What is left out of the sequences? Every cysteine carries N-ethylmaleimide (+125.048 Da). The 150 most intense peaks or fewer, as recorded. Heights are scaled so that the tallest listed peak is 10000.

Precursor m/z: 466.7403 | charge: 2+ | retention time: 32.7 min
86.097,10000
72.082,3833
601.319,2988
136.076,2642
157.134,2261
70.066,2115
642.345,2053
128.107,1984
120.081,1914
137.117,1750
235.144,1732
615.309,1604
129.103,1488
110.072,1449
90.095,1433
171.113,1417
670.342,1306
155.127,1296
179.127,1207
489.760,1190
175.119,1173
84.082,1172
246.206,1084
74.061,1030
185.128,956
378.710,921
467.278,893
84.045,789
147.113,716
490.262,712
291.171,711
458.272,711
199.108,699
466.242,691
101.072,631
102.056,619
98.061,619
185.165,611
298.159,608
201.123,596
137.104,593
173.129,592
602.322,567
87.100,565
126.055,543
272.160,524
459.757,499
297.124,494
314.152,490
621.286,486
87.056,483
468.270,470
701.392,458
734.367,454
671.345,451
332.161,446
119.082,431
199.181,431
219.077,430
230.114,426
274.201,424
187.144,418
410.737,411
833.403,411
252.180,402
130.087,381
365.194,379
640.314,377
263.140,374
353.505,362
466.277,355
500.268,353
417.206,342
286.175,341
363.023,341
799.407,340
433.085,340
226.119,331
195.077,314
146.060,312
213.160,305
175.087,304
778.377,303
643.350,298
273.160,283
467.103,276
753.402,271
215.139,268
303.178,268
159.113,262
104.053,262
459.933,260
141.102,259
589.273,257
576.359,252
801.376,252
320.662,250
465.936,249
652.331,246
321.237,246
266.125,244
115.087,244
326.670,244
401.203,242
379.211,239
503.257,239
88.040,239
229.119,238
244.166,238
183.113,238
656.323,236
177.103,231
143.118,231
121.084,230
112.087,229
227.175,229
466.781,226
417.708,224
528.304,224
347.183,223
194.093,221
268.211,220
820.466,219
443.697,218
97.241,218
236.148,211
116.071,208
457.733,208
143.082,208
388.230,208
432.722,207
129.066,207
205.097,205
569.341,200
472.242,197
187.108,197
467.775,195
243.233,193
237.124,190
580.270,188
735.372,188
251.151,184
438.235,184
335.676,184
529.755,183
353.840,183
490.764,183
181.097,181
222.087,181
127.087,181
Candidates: {"TPAYVESR[+10.0083]": "tentative, 55%"}
Neutral mass: 931.466 Da
Peak identities:
- immonium V, 72.082
- immonium Y, 136.076
- immonium P, 70.066
- a2, 171.113
- a1, 74.061
- y1, 185.128
- immonium E-H2O, 84.045
- b2, 199.108
- immonium E, 102.056
- y2, 272.160
- y6, 734.367
- y4, 500.268
- y3, 401.203
- prec-H2O^2, 457.733
- y6 13C, 735.372
- b2-H2O, 181.097

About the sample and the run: The sample was sourced from Drosophila melanogaster. Sample conditions: strain: S2R+; material: cells; silac mix: Hakai knockdown (heavy) vs lacZ control knockdown (light), forward. The proteins were cleaved with trypsin. The fragmentation method was HCD, and the measurements were made on Q Exactive Plus.